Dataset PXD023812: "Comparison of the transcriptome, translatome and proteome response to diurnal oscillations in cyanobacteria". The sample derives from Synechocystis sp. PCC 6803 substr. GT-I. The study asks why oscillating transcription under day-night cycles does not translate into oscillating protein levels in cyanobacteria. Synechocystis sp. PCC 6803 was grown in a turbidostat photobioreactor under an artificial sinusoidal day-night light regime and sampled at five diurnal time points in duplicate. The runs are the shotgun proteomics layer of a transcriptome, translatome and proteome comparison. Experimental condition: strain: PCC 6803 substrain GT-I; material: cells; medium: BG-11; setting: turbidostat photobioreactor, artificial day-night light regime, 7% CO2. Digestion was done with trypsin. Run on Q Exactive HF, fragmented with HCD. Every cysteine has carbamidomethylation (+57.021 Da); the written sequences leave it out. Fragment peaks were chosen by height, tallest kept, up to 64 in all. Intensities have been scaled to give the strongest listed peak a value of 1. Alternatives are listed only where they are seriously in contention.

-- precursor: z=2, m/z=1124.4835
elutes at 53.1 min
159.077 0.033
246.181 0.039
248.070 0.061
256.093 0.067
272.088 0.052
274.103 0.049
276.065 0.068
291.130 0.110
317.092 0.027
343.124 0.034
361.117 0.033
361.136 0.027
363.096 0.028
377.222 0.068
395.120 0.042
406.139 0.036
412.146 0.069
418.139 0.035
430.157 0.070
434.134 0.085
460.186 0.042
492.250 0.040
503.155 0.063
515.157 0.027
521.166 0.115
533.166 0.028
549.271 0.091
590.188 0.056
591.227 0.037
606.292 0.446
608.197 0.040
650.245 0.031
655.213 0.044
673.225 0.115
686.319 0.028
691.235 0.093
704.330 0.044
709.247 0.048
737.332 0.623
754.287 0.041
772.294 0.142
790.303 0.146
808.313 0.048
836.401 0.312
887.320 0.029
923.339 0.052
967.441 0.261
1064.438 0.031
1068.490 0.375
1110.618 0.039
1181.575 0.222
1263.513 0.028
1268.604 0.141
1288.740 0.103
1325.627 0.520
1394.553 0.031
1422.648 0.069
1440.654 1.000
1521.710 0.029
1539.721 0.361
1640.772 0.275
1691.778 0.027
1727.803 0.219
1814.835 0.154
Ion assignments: 246.181 y2 | 377.222 y3 | 492.250 y4 | 549.271 y5 | 606.292 y6 | 737.332 y7 | 836.401 y8 | 967.441 y9 | 1068.490 y10 | 1181.575 y11 | 1268.604 y12 | 1325.627 y13 | 1440.654 y14 | 1539.721 y15 | 1640.772 y16 | 1727.803 y17 | 1814.835 y18 | 159.077 b2 | 274.103 b3 | 434.134 b4 | 521.166 b5 | 608.197 b6 | 709.247 b7 | 808.313 b8 | 923.339 b9 | 1422.648 y14-H2O | 1521.710 y15-H2O | 256.093 b3-H2O | 503.155 b5-H2O | 590.188 b6-H2O | 691.235 b7-H2O | 790.303 b8-H2O | 1263.513 b13-H2O | 1394.553 b14-H2O | 406.139 a4 | 248.070 internal CS | 276.065 internal DC | 361.117 internal MGGD | 363.096 internal DCS
Putative peptide: GTDCSSTVDGSLTMVMGGDMVK [confident, 99%]
Precursor mass error: -0.1 ppm; Backbone bonds with an ion: 19 of 21; Residues whose order the peaks leave open: G1-T2, V21-K22